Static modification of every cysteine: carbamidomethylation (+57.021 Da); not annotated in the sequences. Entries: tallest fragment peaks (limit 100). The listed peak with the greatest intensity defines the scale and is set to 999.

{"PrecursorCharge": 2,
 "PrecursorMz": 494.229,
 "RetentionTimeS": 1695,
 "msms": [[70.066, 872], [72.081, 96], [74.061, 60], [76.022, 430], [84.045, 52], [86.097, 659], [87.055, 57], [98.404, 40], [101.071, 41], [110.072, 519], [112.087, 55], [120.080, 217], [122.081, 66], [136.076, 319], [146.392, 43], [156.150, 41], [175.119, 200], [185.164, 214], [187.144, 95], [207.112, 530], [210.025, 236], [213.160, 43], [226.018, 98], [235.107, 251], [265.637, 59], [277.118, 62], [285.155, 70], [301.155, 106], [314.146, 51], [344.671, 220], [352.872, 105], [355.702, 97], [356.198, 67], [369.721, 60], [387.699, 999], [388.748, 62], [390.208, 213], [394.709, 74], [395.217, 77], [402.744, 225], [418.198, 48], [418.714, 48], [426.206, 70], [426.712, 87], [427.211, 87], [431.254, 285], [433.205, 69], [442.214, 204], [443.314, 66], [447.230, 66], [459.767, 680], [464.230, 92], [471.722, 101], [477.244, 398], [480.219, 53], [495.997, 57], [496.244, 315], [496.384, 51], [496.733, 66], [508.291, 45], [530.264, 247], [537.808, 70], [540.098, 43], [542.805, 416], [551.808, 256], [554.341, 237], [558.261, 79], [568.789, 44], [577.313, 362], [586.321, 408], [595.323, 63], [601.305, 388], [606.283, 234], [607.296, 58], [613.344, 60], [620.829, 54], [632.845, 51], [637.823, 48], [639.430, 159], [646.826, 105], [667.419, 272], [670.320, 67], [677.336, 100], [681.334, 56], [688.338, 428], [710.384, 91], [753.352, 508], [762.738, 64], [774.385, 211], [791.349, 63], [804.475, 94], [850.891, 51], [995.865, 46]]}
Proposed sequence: AYFESGSAR
Assignment confidence: confident
Alternatives: none
Monoisotopic mass: 986.4458 Da
Backbone bonds with an ion: 5 of 8
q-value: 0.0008
Source protein: Allophycocyanin subunit beta-18 (apcF, P74551)
Protein positions: 29-37
Taxon: Synechocystis sp.
Interpreted peaks: imm. E-H2O = 84.045, imm. R-NH3 = 112.087, imm. F = 120.080, imm. Y = 136.076, y1 = 175.119, a2 = 207.112, b2 = 235.107, y4 = 390.208, y5 = 477.244, y6 = 606.283, y7 = 753.352

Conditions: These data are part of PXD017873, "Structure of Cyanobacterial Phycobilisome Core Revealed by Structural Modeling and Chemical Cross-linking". Organism: Synechocystis sp. PCC 6803 substr. GT-S. The study aims to model the structure of the cyanobacterial phycobilisome core and its coupling to the photosystems. Isolated phycobilisome core preparations were cross-linked with an isotope-coded cross-linker, and the cross-links were identified by mass spectrometry. The cross-link restraints were combined with homology modeling. Sample conditions: treatment: BS3 chemical cross-linking. enzyme=trypsin. MS/MS acquired on Q Exactive HF.